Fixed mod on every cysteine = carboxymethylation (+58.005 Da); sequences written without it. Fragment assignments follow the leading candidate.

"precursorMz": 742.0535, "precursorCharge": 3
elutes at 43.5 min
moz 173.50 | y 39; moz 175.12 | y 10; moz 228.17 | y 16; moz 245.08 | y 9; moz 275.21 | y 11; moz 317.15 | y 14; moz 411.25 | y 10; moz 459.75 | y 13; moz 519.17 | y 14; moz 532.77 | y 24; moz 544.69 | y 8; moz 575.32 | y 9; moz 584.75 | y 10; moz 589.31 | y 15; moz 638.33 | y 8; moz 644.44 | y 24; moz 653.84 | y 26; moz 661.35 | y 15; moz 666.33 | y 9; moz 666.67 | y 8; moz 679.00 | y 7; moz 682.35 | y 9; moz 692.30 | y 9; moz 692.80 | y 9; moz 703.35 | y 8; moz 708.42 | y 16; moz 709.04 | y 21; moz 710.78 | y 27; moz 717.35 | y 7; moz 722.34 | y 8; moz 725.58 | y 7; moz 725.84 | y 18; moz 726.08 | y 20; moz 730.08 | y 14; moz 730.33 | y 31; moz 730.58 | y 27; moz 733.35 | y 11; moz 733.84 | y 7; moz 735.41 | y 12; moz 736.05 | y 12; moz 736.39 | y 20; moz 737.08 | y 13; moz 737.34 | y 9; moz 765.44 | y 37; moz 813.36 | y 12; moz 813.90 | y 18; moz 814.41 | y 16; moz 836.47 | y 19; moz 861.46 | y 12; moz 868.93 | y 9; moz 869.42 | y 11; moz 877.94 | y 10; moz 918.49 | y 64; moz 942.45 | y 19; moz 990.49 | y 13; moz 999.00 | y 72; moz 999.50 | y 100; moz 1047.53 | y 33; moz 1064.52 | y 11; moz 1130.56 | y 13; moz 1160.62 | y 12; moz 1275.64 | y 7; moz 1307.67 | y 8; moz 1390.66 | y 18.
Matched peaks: 275.21 y2 +KK, 661.35 y5 +EQE, 861.46 y7 +SL, 918.49 y8 +G, 459.75 y8++, 1047.53 y9 +E, 1160.62 y10 +L, 1275.64 y11 +D, 638.33 y11++, 1390.66 y12 +D, 813.90 y14++ +HV, 877.94 y15++ +Q, 942.45 y16++ +E, 999.00 y17++ +L, 666.33 y17+++, 709.04 y18+++ +K, 228.17 b2 +VK, 735.41 b6, 1064.52 b9 +VDD, 532.77 b9++, 589.31 b10++ +L, 653.84 b11++ +E, 682.35 b12++ +G, 868.93 y15-H2O++, 869.42 y15-NH3++, 990.49 y17-NH3++, 717.35 b13-NH3++, 736.05 parent-H2O+++, 736.39 parent-NH3+++, 999.50 y17++ 13C
Possible peptides:
#1 VKLEQHVDDLEGSLEQEKK, high, 99%
Molecular formula: C95H158N26O35 | Mass error: +0.2 ppm | Order not fixed by the main ion series: S13-L14, E15-E17

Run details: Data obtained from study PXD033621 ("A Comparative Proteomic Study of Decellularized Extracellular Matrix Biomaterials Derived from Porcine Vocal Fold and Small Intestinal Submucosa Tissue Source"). The material is from Sus scrofa. Sample conditions: material: vocal fold; treatment: native (not decellularized). Protease: trypsin. Tandem mass spectra were obtained on Orbitrap Fusion.